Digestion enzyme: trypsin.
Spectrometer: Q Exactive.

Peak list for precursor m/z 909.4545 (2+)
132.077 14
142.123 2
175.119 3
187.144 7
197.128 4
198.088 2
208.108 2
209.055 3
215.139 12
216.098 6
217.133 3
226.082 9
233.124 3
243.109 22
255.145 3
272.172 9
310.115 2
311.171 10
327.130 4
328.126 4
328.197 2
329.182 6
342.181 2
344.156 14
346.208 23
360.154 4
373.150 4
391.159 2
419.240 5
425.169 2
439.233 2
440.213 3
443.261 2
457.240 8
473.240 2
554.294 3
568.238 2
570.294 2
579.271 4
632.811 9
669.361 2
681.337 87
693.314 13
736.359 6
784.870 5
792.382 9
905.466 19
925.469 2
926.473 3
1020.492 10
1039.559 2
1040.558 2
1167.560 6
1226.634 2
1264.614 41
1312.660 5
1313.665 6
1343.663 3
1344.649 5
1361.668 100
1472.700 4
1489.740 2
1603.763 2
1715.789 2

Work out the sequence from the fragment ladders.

Precursor neutral mass is 1816.894 Da (m/z 909.4545, charge state 2+).

We read the y series from the C-terminus, starting from water plus a proton (19.018):
y1 175.119: +156.101 = R
y2 272.172: +97.053 = P
y3 419.240: +147.068 = F
y4 579.271: +160.031 = C(+57.02)
y5 693.314: +114.043 = N
y6 792.382: +99.068 = V
y7 905.466: +113.084 = L/I
y8 1020.492: +115.026 = D
y9 1167.560: +147.068 = F
y10 1264.614: +97.054 = P
y11 1361.668: +97.054 = P
y13 1603.763: +242.095 = possibly N + Q (order not shown)
Final y -> MH+: 214.14 = possibly L/I + T (order not shown)

We read the b series from the N-terminus, starting from a proton (1.007):
b2 215.139: +214.132 = possibly L/I + T (order not shown)
b3 329.182: +114.043 = N
b4 457.240: +128.058 = Q
b5 554.294: +97.054 = P

That gives [gap 214.132]NQPPFDLVNC(+57.02)FPR; these steps do not settle the rest. Mass does not tell L from I, so L stands for either.

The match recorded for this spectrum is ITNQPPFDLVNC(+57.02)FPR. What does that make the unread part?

IT weighs 214.132, for the gap of 214.132.
Total: 1816.893 Da calculated, 1816.894 Da from the precursor.

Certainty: 0.99
Fragment matches:
175.119,y1
187.144,a2
197.128,b2-H2O
198.088,internal TN-H2O
215.139,b2
216.098,internal TN
243.109,internal NQ
255.145,y2-NH3
272.172,y2
311.171,b3-H2O
329.182,b3
342.181,internal PPF
344.156,internal TNQ
360.154,internal PFD
419.240,y3
439.233,b4-H2O
440.213,b4-NH3
457.240,b4
473.240,internal PFDL
554.294,b5
570.294,internal PPFDL
579.271,y4
632.811,y10 2+
669.361,internal PPFDLV
681.337,y11 2+
693.314,y5
736.359,y12-H2O 2+
792.382,y6
905.466,y7
1020.492,y8
1167.560,y9
1264.614,y10
1343.663,y11-H2O
1344.649,y11-NH3
1361.668,y11
1472.700,y12-NH3
1603.763,y13